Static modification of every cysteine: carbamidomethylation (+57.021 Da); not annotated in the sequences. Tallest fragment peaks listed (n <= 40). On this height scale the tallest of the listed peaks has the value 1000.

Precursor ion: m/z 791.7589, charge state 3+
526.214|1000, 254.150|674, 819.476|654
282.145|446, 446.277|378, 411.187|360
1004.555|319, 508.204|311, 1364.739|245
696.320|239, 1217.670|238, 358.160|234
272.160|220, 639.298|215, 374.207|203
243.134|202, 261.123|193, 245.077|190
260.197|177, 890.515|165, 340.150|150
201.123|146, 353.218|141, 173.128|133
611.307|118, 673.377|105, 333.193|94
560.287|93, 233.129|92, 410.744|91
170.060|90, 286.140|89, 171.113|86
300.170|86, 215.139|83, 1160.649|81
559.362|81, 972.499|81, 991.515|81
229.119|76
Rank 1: [-17.0265]-QGLEDIGLTVFGGVNAPYIWLK (99%)
PTMs: cyclisation to pyroglutamate on the N-terminus
Chemical formula: C113H169N25O31
Matched intensity: 93%
Bond coverage: 14 of 21
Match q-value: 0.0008
Protein's organism: Acetivibrio thermocellus
Order not fixed by the main ion series: Q1-L3, L8-V10, G13-V14, P17-Y18, L21-K22
Peak annotations:
m/z 260.197: y2 +LK
m/z 446.277: y3 +W
m/z 559.362: y4 +I
m/z 819.476: y6 +PY
m/z 890.515: y7 +A
m/z 1004.555: y8 +N
m/z 1160.649: y10 +GV
m/z 1217.670: y11 +G
m/z 1364.739: y12 +F
m/z 282.145: b3 +[-17.0265]-QGL
m/z 411.187: b4 +E
m/z 526.214: b5 +D
m/z 639.298: b6 +I
m/z 696.320: b7 +G
m/z 508.204: b5-H2O
m/z 991.515: b10-H2O
m/z 254.150: a3
m/z 611.307: a6
m/z 171.113: int(GL)
m/z 173.128: int(TV-CO)
m/z 201.123: int(TV)
m/z 215.139: int(LT)
m/z 229.119: int(DI)
m/z 233.129: int(PY-CO)
m/z 243.134: int(LE)
m/z 245.077: int(ED)
m/z 261.123: int(PY)
m/z 272.160: int(GLT)
m/z 286.140: int(DIG)
m/z 300.170: int(IW)
m/z 340.150: int(LED-H2O)
m/z 358.160: int(LED)
m/z 374.207: int(PYI)
m/z 560.287: int(PYIW)

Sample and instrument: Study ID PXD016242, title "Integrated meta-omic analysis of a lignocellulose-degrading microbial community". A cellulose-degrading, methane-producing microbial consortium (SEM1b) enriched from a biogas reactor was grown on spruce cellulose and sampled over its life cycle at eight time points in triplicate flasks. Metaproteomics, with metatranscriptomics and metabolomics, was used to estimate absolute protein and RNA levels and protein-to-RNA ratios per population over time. Proteolytic enzyme: trypsin. The mass spectrometer used was Q Exactive, with HCD as the fragmentation method.